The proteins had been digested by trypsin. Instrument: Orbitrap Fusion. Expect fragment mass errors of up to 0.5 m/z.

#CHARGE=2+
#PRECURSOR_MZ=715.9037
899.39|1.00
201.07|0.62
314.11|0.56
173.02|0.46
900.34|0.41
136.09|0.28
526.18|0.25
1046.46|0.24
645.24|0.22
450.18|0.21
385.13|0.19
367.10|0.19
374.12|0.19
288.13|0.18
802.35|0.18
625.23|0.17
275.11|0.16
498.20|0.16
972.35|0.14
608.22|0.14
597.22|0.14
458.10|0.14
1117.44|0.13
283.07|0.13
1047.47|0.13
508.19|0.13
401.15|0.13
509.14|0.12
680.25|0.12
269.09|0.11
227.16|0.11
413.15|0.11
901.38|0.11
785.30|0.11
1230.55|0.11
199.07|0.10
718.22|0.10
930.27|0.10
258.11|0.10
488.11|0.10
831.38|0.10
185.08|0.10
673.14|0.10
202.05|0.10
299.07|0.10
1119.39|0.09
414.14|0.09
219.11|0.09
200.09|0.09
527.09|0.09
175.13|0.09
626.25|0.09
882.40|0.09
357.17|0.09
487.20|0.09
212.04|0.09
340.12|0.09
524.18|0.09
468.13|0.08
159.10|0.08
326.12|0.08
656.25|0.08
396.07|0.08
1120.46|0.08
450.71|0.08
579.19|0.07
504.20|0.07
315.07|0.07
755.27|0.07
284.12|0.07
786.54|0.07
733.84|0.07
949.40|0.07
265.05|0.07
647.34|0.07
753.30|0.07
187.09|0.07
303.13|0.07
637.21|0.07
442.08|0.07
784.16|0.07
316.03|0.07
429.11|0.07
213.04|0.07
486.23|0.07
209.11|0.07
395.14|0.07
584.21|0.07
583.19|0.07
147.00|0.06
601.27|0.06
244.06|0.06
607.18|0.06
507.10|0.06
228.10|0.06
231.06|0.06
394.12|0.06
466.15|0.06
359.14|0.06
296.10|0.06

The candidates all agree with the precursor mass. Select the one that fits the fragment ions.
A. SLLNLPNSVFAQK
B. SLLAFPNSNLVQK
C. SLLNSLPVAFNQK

Answer: B, SLLAFPNSNLVQK.

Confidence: 99%
Fragment matches: 147.00 (y1), 173.02 (a2), 201.07 (b2), 275.11 (y2), 296.10 (b3-H2O), 314.11 (b3), 357.17 (a4), 367.10 (b4-H2O), 374.12 (y3), 385.13 (b4), 450.18 (y8++), 487.20 (y4), 504.20 (a5), 583.19 (y5-H2O), 584.21 (y5-NH3), 601.27 (y5), 785.30 (y7-NH3), 802.35 (y7), 882.40 (y8-NH3), 899.39 (y8), 900.34 (y8 isotope), 1046.46 (y9), 1047.47 (y9 isotope), 1117.44 (y10), 1230.55 (y11)